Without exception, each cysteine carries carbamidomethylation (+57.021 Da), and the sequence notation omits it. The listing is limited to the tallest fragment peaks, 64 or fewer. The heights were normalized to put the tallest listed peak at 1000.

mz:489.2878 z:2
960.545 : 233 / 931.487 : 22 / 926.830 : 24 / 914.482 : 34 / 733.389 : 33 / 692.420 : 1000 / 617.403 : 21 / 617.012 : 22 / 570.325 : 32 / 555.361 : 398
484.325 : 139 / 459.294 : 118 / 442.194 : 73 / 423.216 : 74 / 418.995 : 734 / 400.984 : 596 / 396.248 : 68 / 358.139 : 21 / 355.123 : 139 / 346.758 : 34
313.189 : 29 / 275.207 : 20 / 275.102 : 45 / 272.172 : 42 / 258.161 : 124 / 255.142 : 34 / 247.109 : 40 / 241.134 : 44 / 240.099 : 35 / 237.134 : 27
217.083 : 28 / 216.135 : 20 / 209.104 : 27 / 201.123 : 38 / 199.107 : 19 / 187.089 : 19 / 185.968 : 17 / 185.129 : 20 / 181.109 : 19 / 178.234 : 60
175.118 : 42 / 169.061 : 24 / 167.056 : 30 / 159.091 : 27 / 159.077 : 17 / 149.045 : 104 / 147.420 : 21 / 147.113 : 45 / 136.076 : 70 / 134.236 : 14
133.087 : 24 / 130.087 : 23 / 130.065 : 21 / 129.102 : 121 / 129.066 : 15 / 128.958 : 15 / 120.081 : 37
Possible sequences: {"WVHALVPR": 0.99}
Modifications: none | Mass error: +0.4 ppm | Cleavages seen: 6 of 7 | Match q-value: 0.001 | Protein: DNA replication licensing factor MCM4 (LOC113503128, A0A7E5WIZ7) | Protein positions: 517-524 | Species: Trichoplusia ni | Precursor neutral mass: 976.561 Da | Residues whose order the peaks leave open: L5-V6
Annotation:
| m/z | ion |
|---|---|
| 159.091 | immonium W |
| 175.118 | y1+ |
| 255.142 | y2-NH3+ |
| 258.161 | a2+ |
| 272.172 | y2+ |
| 396.248 | y7++ |
| 423.216 | b3+ |
| 484.325 | y4+ |
| 555.361 | y5+ |
| 692.420 | y6+ |

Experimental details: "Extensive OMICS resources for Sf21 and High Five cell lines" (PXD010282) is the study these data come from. Organisms in this study: Spodoptera frugiperda and Trichoplusia ni. Sample conditions: strain: High Five; material: cells; extract: tryptic peptides, high pH reversed-phase prefractionated; method: MaxQuant Andromeda peak list, HCD FTMS. Protease: trypsin. The peak lists were processed by MaxQuant, which moves fragments of known charge to their 1+ m/z.